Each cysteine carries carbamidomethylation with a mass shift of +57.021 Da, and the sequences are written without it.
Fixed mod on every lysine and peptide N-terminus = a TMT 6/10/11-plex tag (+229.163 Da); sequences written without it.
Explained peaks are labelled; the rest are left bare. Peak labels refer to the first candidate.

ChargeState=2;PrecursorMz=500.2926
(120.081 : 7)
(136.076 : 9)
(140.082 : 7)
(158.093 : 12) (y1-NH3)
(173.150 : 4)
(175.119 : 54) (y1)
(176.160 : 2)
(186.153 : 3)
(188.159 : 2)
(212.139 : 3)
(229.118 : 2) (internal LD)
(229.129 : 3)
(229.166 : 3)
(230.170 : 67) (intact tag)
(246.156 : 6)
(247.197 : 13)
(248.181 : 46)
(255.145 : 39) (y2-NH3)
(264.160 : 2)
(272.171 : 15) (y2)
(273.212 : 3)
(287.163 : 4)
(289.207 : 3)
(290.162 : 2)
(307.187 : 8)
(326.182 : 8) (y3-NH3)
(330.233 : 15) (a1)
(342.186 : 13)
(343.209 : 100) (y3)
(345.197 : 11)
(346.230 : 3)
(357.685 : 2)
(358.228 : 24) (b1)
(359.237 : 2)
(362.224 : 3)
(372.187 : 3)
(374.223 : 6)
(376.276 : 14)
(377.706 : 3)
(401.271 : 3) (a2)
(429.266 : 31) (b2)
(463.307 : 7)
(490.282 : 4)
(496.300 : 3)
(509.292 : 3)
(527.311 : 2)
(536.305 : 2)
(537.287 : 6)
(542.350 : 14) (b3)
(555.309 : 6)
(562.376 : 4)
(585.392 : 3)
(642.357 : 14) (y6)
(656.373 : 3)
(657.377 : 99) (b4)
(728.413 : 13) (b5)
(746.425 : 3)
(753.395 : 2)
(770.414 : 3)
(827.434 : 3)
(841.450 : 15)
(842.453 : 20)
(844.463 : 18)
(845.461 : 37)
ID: QALDAPR, 98%
Modifications: only the fixed ones; Formula: C40[13C]4H75N12[15N]O13; Theoretical neutral mass: 998.5712 Da; Error: -0.5 ppm; Bonds covered: 6 of 6; From protein: Mitochondrial potassium channel ATP-binding subunit (ABCB8, Q9NUT2); Position in protein: 710-716; Organism: Homo sapiens; Measured neutral mass: 998.571 Da

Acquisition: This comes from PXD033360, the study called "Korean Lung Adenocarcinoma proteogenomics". The analysed material came from Homo sapiens. The proteins underwent trypsin digestion. Instrument and fragmentation method: Q Exactive, HCD.